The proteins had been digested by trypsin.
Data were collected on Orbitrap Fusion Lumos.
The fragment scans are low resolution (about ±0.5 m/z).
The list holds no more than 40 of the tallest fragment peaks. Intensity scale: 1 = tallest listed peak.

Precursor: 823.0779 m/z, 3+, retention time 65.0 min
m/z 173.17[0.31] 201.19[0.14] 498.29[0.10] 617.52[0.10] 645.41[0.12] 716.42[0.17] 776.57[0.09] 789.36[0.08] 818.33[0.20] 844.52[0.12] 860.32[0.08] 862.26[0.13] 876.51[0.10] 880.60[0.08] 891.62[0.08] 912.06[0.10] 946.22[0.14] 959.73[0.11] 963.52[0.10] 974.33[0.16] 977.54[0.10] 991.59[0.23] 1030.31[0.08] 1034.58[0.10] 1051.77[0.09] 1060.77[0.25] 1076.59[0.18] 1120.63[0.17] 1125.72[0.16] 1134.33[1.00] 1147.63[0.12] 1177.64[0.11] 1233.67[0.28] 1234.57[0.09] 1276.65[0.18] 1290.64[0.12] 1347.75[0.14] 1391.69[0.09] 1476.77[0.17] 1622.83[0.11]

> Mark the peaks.
y(4) at 498.29, y(5) +F at 645.41, y(6) +A at 716.42, y(7) +Q at 844.52, y(8) +F at 991.59, y(9) +E at 1120.63, y(10) +L at 1233.67, y(10)^2 at 617.52, y(11) +G at 1290.64, y(12) +T at 1391.69, y(18)^2 at 1060.77, y(19)^2 +F at 1134.33, b(2) +TV at 201.19, b(8) at 963.52, b(9) +I at 1076.59, b(10) +T at 1177.64, b(12) +GL at 1347.75, b(13) +E at 1476.77, b(15)^2 +FQ at 876.51, b(16)^2 +A at 912.06, y(18)-18^2 at 1051.77, a(2) at 173.17

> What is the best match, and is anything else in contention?
TVFSNEREITGLEFQAFSTKY [firm]

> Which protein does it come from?
Acylphosphatase (LOC110089971, A0ABM5F527), residues 78 to 98.

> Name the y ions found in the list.
y4, y5, y6, y7, y8, y9, y10, y11, y12, y18 and y19.

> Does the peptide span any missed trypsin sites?
The peptide has 2, after R7 and K20.

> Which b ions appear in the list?
b2, b8, b9, b10, b12, b13, b15 and b16.